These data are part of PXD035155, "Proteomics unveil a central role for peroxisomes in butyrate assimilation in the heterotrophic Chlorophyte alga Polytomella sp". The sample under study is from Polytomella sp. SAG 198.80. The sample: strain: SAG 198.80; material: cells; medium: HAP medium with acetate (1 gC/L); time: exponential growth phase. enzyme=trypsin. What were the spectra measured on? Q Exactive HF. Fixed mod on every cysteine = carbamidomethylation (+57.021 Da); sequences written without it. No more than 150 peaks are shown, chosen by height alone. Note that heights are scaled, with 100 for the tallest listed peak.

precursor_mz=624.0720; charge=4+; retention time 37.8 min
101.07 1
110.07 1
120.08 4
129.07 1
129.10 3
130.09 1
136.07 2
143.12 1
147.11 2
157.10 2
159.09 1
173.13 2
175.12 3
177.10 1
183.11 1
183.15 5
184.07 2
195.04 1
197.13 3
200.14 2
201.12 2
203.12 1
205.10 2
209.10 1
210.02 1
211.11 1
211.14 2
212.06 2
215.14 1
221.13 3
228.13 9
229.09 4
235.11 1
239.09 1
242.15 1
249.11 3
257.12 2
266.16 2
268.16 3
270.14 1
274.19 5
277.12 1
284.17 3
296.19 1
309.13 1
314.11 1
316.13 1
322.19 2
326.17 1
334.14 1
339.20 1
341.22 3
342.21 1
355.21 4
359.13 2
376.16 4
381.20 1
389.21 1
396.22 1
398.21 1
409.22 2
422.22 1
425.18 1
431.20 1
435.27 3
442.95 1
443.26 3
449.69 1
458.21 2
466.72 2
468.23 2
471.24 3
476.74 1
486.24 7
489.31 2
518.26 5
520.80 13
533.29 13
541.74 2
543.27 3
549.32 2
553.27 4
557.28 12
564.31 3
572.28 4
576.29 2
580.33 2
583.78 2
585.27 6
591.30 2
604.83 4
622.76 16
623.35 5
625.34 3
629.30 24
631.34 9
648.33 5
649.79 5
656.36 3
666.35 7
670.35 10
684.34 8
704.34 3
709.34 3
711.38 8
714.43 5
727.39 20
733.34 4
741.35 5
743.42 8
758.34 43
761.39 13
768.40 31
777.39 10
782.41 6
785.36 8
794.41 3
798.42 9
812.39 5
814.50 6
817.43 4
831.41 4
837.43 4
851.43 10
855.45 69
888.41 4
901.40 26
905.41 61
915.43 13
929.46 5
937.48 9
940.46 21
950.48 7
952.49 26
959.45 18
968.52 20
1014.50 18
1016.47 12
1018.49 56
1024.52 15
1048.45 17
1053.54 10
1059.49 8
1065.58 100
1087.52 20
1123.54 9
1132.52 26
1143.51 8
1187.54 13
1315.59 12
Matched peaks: 147.11 is y1 +K, 284.17 is y2 +H, 355.21 is y3 +A, 486.24 is y4 +M, 557.28 is y5 +A, 727.39 is y7 +GL, 798.42 is y8 +A, 855.45 is y9 +G, 968.52 is y10 +L, 1065.58 is y11 +P, 533.29 is y11(2+), 229.09 is b2 +NN, 376.16 is b3 +F, 1059.49 is b10, 1187.54 is b12 +GA, 1315.59 is b13 +Q, 129.10 is y1-H2O, 130.09 is y1-NH3, 266.16 is y2-H2O, 468.23 is y4-H2O, 212.06 is b2-NH3, 359.13 is b3-NH3, 585.27 is b12-H2O(2+), 649.79 is b13-NH3(2+), 242.15 is int. LGA, 257.12 is int. GAQ, 268.16 is int. PLG, 309.13 is int. GGHG, 339.20 is int. QIP, 396.22 is int. PLGAG, 425.18 is int. NFY, 101.07 is Q immonium, 110.07 is H immonium, 120.08 is F immonium, 136.07 is Y immonium
Peptide: NNFYGGHGIVGAQIPLGAGLAMAHK (0.99)
Mods: none
Calculated monoisotopic mass: 2492.2747 Da
Precursor error: -6.3 ppm
Share of listed intensity explained: 30%
Bond coverage: 15 of 24
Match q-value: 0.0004
Protein match: Pyruvate dehydrogenase E1 component subunit alpha (PPAR00522_LOCUS11481, A0A7S0UY10)
Neutral mass: 2492.259 Da
Order not shown by the fragments: Y4-V10, G11-A12, G19-L20
Apparently also in the isolation window: INLFEGYYAR, charge 2, m/z 623.31; its peaks: 175.12 is y1, 228.13 is b2, 341.22 is b3, 409.22 is y3, 572.28 is y4, 629.30 is y5, 758.34 is y6, 905.41 is y7, 1018.49 is y8